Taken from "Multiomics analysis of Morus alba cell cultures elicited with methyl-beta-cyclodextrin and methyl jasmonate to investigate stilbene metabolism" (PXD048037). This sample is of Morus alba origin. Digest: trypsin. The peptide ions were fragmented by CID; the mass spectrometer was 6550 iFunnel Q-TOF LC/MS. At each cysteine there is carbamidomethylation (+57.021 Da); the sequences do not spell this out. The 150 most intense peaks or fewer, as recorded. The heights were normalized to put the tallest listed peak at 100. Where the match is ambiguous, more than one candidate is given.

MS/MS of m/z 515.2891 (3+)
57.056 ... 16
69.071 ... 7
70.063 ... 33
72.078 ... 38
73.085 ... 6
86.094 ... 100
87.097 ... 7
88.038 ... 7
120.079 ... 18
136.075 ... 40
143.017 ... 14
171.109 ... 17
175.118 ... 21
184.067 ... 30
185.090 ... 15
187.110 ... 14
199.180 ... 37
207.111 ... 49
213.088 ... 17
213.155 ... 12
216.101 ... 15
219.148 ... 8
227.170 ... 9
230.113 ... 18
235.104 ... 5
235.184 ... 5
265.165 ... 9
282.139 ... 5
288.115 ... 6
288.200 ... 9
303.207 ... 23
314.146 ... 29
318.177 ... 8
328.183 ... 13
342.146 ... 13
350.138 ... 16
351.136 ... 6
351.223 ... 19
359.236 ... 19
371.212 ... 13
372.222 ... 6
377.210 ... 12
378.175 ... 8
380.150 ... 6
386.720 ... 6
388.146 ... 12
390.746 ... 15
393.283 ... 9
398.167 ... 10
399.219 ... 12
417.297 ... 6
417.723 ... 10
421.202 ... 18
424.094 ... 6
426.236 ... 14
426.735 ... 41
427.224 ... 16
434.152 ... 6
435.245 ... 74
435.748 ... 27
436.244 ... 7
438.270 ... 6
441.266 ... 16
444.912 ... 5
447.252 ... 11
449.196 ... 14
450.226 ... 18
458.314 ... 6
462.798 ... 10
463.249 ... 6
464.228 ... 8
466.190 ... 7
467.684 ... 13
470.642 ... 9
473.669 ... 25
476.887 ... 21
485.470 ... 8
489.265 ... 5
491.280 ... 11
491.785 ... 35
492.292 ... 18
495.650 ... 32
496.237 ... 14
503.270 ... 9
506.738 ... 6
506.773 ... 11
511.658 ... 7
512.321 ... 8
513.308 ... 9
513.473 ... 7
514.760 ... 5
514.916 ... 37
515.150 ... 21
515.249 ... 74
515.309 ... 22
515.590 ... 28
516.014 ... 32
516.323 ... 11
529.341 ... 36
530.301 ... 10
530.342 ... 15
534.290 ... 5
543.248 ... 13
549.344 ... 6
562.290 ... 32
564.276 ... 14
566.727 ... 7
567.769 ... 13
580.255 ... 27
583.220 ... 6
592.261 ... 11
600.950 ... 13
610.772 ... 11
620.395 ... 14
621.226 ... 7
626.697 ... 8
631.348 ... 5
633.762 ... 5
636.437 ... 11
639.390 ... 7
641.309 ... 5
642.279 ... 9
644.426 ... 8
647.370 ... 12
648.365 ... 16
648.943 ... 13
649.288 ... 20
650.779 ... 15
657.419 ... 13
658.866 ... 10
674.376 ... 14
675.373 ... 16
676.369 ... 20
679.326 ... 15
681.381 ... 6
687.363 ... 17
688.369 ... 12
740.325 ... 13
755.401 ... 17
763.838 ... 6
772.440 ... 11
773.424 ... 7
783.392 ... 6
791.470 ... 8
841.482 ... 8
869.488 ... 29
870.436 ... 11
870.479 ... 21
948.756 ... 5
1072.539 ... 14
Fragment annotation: 70.063: imm. P | 72.078: imm. V | 86.094: imm. L/I | 87.097: imm. L/I 13C | 136.075: imm. Y | 175.118: y1 | 207.111: a2 | 235.104: b2 | 288.200: y2 | 350.138: b3 | 359.236: y3 | 386.720: y7(2+) | 398.167: int(PDQG) | 426.236: y8-18(2+) | 426.735: y8-17(2+) | 435.245: y8(2+) | 435.748: y8(2+) 13C | 449.196: b4 | 491.785: y9(2+) | 512.321: y5-17 | 529.341: y5 | 530.342: y5 13C | 534.290: a5 | 562.290: b5 | 675.373: b6 | 755.401: y7-17 | 772.440: y7 | 869.488: y8 | 1072.539: b10
Top hit: AYDVLIPDQGIALR
Match probability: 99%
Also possible: -
Monoisotopic mass: 1542.8406 Da
Matched intensity: 32%
Bond coverage: 11 of 13
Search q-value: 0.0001
Protein: thioredoxin-dependent peroxiredoxin (L484_018842, W9S0A5)
Order not shown by the fragments: A1-Y2, D8-Q9